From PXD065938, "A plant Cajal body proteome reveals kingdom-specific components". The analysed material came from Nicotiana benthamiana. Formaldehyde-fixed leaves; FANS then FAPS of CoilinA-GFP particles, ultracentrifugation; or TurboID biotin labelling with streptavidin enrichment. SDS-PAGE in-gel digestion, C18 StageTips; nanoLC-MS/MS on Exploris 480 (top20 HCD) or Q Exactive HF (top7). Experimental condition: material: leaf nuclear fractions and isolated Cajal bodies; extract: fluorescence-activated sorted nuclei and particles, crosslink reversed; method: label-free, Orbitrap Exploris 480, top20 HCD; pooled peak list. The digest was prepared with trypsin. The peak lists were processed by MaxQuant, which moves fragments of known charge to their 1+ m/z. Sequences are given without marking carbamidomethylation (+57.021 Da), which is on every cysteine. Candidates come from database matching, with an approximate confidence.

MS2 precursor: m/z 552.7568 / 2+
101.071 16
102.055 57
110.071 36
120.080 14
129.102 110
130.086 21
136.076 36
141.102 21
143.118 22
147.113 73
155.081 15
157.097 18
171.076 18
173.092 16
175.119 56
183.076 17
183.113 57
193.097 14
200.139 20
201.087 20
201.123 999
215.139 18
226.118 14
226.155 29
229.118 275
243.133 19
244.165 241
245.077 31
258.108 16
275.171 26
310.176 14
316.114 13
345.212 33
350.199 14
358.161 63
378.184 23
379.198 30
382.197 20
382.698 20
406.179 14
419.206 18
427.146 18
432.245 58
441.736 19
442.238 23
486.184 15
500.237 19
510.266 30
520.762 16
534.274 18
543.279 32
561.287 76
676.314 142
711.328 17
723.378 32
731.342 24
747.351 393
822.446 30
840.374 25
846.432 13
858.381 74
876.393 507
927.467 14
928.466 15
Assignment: DLEADESTPK
Confidence in the match: firm
Also possible: none
Molecular formula: C45H73N11O21
Theoretical neutral mass: 1103.4982 Da
Precursor mass error: +0.7 ppm
Explained intensity: 79%
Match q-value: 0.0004
Measured neutral mass: 1103.499 Da
What each peak is:
101.071 16 n/a
102.055 57 imm E
110.071 36 n/a
120.080 14 n/a
129.102 110 y1-18
130.086 21 y1-17
136.076 36 n/a
141.102 21 n/a
143.118 22 n/a
147.113 73 y1
155.081 15 n/a
157.097 18 n/a
171.076 18 n/a
173.092 16 int(EA-28)
175.119 56 n/a
183.076 17 int(EA-18)
183.113 57 n/a
193.097 14 n/a
200.139 20 n/a
201.087 20 int(EA)
201.123 999 a2
215.139 18 int(LE-28)
226.118 14 n/a
226.155 29 y2-18
229.118 275 b2
243.133 19 int(LE)
244.165 241 y2
245.077 31 int(DE)
258.108 16 n/a
275.171 26 n/a
310.176 14 n/a
316.114 13 int(EAD)
345.212 33 y3
350.199 14 n/a
358.161 63 b3
378.184 23 n/a
379.198 30 n/a
382.197 20 n/a
382.698 20 n/a
406.179 14 n/a
419.206 18 n/a
427.146 18 n/a
432.245 58 y4
441.736 19 n/a
442.238 23 n/a
486.184 15 n/a
500.237 19 n/a
510.266 30 n/a
520.762 16 n/a
534.274 18 n/a
543.279 32 y5-18
561.287 76 y5
676.314 142 y6
711.328 17 n/a
723.378 32 n/a
731.342 24 n/a
747.351 393 y7
822.446 30 n/a
840.374 25 n/a
846.432 13 n/a
858.381 74 y8-18
876.393 507 y8
927.467 14 n/a
928.466 15 n/a